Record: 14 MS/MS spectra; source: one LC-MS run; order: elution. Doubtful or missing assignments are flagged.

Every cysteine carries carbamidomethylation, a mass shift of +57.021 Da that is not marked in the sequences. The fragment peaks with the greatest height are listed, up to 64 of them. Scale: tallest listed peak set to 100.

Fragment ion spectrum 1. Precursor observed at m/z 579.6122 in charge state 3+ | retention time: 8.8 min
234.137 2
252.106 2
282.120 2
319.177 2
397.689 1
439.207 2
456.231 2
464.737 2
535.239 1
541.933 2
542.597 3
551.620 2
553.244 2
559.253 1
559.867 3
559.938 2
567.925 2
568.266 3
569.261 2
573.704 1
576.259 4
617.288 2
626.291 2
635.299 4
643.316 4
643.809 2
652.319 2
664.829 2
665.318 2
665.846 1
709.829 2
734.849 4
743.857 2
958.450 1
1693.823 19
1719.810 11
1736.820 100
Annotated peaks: 319.18 = y3; 456.23 = y4; 664.83 = y12++; 553.24 = b5; 652.32 = b6; 709.83 = b12++; 439.21 = y4-NH3; 535.24 = b5-H2O; 635.30 = b6-NH3; 1736.82 = p
Candidate: N[+0.9840]HRGSVQEQ[+0.9840]SRHGSR
Probability correct: 40%
Lower-ranked matches: N[+0.9840]HRGSVQ[+0.9840]EQSRHGSR [30%]
Positional isomers that this scan does not fully resolve.

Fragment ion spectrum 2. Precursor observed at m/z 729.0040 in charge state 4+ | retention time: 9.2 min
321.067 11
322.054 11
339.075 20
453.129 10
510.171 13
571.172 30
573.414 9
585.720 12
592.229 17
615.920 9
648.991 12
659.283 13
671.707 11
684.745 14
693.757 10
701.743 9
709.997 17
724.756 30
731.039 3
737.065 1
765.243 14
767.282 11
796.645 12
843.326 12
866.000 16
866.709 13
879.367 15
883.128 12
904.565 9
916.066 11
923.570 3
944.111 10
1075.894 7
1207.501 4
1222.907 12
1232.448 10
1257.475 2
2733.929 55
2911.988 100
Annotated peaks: 339.08 = y2; 453.13 = y4; 571.17 = y10++; 671.71 = y13++; 585.72 = b9++; 1257.48 = b10; 693.76 = b11++; 2733.93 = b25; 321.07 = y2-H2O; 684.75 = b11-H2O++; 2911.99 = p
Candidate: RHQSPDCCESEPSGGSGCCHSSGGCC isolated at M+1
Probability correct: 90%
Lower-ranked matches: none close
Formula: C105H162N40O46S6
Calculated monoisotopic mass: 2910.9891 Da
Explained intensity: 47%
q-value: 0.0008

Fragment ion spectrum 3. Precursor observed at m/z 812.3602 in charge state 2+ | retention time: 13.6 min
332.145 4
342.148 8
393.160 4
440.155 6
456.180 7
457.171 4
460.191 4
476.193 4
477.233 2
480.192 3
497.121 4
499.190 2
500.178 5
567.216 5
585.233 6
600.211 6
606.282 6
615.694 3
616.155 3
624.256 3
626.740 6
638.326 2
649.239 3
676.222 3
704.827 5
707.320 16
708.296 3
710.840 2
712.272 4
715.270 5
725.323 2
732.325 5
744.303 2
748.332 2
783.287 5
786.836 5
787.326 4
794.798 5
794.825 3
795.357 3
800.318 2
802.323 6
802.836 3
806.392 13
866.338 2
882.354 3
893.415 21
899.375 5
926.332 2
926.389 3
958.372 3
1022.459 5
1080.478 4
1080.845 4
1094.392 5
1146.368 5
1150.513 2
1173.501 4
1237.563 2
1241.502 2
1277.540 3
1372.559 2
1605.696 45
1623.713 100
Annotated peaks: 477.23 = y4; 606.28 = y5; 707.32 = y6; 806.39 = y7; 893.42 = y8; 1022.46 = y9; 1150.51 = y10; 1237.56 = y11; 704.83 = y13++; 748.33 = y14++; 332.15 = y3-NH3; 456.18 = b5-H2O; 457.17 = b5-NH3; 585.23 = b6-NH3; 800.32 = b8-H2O; 899.38 = b9-H2O; 1372.56 = b13-H2O; 1623.71 = p
Candidate: QSGNSQESVTEQDSK
Probability correct: 99%
Lower-ranked matches: none close
Formula: C62H102N20O31
Calculated monoisotopic mass: 1622.7020 Da
Explained intensity: 49%
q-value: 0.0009

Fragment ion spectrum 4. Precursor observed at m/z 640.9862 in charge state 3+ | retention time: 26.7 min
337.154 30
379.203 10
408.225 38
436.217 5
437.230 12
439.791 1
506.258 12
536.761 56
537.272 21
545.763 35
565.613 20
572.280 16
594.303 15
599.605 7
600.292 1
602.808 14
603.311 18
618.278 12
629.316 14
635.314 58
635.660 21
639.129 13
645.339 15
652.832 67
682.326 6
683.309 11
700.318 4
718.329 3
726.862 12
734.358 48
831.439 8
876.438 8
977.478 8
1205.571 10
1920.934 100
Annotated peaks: 379.20 = y3; 977.48 = y8; 545.76 = y9++; 652.83 = y11++; 734.36 = y12++; 718.33 = b6; 831.44 = b7; 536.76 = y9-H2O++; 337.15 = b3-H2O; 436.22 = b4-H2O; 700.32 = b6-H2O; 635.31 = p-NH3+++; 1920.93 = p
Candidate: EPQVYTLP[+15.9949]PSREEMTK
Probability correct: 35%
Lower-ranked matches: none close

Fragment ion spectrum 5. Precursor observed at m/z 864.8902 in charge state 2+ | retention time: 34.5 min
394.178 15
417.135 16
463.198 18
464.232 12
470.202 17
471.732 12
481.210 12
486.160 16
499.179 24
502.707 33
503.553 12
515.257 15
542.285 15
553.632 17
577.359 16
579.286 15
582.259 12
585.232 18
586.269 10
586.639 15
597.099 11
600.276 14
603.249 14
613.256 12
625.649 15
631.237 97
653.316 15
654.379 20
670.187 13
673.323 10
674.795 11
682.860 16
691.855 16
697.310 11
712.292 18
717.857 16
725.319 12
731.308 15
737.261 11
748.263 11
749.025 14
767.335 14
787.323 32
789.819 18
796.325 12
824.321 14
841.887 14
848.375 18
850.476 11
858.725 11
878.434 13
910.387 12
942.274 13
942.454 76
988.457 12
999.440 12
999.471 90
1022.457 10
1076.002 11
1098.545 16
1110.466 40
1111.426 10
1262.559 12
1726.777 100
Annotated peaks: 942.45 = y9; 471.73 = y9++; 999.47 = y10; 1098.55 = y11; 631.24 = b5; 787.32 = b7; 712.29 = b6-H2O; 499.18 = internal PNDN[+0.9840]G
Candidate: DVN[+0.9840]DWVGPPNDN[+0.9840]GVTK
Probability correct: 50%
Lower-ranked matches: DVN[+0.9840]DWVGPPN[+0.9840]DNGVTK [10%]
Positional isomers that this scan does not fully resolve.

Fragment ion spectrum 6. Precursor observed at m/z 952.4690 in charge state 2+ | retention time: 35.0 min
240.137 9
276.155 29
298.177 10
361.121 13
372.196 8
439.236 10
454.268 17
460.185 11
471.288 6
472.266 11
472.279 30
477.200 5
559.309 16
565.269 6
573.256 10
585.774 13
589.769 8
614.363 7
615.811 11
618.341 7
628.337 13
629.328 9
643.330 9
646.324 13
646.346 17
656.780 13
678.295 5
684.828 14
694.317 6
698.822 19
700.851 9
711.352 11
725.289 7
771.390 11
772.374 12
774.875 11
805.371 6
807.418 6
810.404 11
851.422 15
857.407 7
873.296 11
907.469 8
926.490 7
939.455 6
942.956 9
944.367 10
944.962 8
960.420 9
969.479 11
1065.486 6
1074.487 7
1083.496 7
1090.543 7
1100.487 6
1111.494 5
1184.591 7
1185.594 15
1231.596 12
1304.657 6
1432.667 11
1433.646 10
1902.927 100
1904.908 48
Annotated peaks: 276.16 = y2; 472.28 = y4; 559.31 = y5; 646.35 = y6; 960.42 = b8; 573.26 = b10++; 1432.67 = b13; 454.27 = y4-H2O; 628.34 = y6-H2O; 926.49 = y9-H2O; 805.37 = b7-H2O; 298.18 = internal PVT; 361.12 = internal ACE; 460.19 = internal ACEV
Candidate: VYACEVTHQGLSSPVTK[+27.9949]
Probability correct: 35%
Lower-ranked matches: none close

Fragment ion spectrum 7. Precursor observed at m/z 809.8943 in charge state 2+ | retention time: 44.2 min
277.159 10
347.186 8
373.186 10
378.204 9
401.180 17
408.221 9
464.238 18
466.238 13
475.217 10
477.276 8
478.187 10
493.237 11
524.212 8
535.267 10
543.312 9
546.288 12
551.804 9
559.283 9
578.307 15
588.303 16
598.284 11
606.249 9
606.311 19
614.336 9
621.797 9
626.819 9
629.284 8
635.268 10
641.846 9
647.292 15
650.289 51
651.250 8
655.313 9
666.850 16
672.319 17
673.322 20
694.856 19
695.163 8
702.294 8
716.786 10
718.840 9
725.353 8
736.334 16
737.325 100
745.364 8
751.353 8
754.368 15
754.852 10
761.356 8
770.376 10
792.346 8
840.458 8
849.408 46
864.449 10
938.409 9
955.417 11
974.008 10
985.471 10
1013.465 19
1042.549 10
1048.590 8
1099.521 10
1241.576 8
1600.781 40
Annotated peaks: 535.27 = y5; 650.29 = y6; 737.33 = y7; 1013.47 = y9; 1241.58 = y11; 277.16 = b2; 378.20 = b3; 477.28 = b4; 606.31 = b5; 673.32 = y7-CH4SO; 588.30 = b5-H2O; 751.35 = b6-H2O; 864.45 = b7-H2O
Candidate: LYTVEYLSN[+0.9840]M[+15.9949]VGGR
Probability correct: 98%
Lower-ranked matches: none close
Formula: C71H111N17O24S
Calculated monoisotopic mass: 1617.7709 Da
Explained intensity: 32%
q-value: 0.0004

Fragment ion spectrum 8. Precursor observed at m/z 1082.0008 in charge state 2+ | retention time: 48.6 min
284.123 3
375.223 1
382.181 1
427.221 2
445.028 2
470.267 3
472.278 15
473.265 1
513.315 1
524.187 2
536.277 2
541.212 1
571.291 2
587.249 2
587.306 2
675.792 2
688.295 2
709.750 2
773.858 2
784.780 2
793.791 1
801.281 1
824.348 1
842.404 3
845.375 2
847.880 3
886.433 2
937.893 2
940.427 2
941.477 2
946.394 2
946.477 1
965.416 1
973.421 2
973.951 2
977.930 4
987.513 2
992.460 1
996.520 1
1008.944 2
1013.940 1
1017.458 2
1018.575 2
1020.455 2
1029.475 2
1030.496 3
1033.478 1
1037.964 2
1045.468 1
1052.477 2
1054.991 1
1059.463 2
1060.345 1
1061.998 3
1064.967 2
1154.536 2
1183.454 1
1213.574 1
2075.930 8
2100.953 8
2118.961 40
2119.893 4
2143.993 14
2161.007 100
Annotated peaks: no ion series assigned
Candidate: not identified

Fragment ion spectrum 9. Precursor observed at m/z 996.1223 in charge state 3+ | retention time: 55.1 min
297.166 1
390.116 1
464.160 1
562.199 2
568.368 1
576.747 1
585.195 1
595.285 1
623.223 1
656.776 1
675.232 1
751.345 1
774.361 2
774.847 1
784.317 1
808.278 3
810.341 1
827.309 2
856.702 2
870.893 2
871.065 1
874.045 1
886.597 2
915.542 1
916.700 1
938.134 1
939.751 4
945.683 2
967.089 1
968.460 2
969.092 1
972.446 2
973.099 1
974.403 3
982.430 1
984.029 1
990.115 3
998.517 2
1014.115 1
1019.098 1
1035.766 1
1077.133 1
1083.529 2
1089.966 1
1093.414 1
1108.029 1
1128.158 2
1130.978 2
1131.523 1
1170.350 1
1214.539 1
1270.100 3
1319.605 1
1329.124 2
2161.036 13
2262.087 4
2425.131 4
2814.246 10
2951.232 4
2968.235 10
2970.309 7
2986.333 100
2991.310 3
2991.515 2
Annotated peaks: 774.36 = y12++; 968.46 = y15++; 2161.04 = y17; 2262.09 = y18; 2425.13 = y19; 1270.10 = y20++; 2814.25 = y22; 562.20 = b5; 990.12 = p-H2O+++; 2986.33 = p
Candidate: ATCN[+0.9840]NYTPQFQLRPSYSSCFPQYR
Probability correct: 50%
Lower-ranked matches: ATCNNYTPQFQLRPSYSSCFPQYR isolated at M+1 [25%]
The extra dalton could be deamidation or an isotope peak.

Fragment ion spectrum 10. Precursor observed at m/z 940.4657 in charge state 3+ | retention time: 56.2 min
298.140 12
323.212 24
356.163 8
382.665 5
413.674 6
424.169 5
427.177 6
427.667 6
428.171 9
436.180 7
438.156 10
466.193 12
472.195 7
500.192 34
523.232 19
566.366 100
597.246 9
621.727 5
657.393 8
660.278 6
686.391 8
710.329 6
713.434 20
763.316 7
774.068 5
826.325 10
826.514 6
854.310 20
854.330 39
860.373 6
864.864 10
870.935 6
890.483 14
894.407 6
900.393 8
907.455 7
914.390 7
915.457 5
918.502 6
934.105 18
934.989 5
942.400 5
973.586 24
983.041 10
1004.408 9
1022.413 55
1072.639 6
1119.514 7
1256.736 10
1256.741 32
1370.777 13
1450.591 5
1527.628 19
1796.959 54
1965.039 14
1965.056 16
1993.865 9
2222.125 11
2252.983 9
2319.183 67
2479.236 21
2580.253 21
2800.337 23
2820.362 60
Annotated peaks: no ion series assigned
Candidate: unassigned

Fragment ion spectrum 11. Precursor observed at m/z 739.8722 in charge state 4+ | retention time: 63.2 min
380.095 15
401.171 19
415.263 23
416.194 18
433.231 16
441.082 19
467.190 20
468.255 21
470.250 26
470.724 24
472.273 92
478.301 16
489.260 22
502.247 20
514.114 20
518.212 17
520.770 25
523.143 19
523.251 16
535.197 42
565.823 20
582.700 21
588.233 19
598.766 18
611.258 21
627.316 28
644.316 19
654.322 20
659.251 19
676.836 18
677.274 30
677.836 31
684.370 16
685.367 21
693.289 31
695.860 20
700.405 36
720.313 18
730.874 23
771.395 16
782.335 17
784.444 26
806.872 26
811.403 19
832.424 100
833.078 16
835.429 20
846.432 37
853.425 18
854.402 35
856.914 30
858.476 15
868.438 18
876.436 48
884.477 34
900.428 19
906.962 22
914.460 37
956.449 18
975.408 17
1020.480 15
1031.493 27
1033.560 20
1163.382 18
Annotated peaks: no ion series assigned
Candidate: none found

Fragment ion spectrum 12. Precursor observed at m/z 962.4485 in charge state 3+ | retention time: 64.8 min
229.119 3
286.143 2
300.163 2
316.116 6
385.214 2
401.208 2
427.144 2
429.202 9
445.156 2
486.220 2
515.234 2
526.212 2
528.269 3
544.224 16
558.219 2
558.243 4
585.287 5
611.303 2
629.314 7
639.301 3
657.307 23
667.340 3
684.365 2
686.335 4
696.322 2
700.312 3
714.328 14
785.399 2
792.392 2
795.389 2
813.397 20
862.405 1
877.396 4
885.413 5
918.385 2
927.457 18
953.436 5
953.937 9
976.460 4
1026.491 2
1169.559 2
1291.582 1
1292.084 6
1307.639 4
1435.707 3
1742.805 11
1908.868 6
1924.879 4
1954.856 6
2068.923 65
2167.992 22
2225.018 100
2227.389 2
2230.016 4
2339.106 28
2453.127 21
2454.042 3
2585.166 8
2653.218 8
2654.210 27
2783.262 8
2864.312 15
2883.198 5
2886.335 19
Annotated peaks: no ion series assigned
Candidate: no peptide assigned

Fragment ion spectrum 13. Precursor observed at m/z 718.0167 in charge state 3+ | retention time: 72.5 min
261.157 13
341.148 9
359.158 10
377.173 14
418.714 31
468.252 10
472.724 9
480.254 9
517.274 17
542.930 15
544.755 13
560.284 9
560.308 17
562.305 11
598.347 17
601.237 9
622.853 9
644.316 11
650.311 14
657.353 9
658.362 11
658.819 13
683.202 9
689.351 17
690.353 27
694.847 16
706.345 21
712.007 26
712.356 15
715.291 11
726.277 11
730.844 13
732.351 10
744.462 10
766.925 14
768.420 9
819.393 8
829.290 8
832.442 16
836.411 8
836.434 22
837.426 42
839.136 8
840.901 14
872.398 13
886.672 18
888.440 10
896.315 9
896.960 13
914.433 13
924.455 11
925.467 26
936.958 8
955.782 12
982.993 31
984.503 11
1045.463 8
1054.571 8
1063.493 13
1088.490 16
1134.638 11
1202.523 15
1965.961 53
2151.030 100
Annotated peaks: 261.16 = y2; 560.31 = y5; 689.35 = y6; 836.41 = y7; 418.71 = y7++; 766.93 = y13++; 832.44 = y14++; 896.96 = y15++; 925.47 = y16++; 982.99 = y17++; 1088.49 = b10; 544.76 = b10++; 1202.52 = b11; 888.44 = b16++; 359.16 = y3-NH3; 819.39 = y7-NH3; 936.96 = b17-H2O++; 712.01 = p-NH3+++; 2151.03 = p; 690.35 = y6 M+1
Candidate: GEDGEMVKLENLFEALN[+0.9840]NK isolated at M+1
Probability correct: 70%
Lower-ranked matches: none close

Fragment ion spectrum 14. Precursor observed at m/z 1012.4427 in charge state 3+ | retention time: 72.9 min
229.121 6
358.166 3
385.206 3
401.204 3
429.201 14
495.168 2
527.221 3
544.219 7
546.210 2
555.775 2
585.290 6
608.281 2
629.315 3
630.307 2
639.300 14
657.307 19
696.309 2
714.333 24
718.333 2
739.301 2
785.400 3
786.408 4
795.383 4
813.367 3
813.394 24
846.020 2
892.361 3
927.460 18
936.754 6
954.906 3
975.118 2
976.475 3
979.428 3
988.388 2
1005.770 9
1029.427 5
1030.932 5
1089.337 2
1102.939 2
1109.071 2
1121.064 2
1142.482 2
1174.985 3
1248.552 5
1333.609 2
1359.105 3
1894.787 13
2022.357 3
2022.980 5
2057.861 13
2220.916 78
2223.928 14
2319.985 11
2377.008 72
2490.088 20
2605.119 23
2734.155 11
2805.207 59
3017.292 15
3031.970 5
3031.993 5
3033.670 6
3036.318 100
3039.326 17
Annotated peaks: 1174.99 = y32++; 2805.21 = y37; 429.20 = b11++; 1142.48 = b16; 2223.93 = b30-H2O
Candidate: SAARDAGGGGGGGGGGGGGGAGAGGEREGSGGGCGGGGSK isolated at M+1
Probability correct: 30%
Lower-ranked matches: DGGKAAASGQPRPEM[+15.9949]QCPAEHEEDMYR isolated at M+2 [5%]

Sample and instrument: The proteins underwent trypsin digestion. Instrument for these spectra: Q Exactive.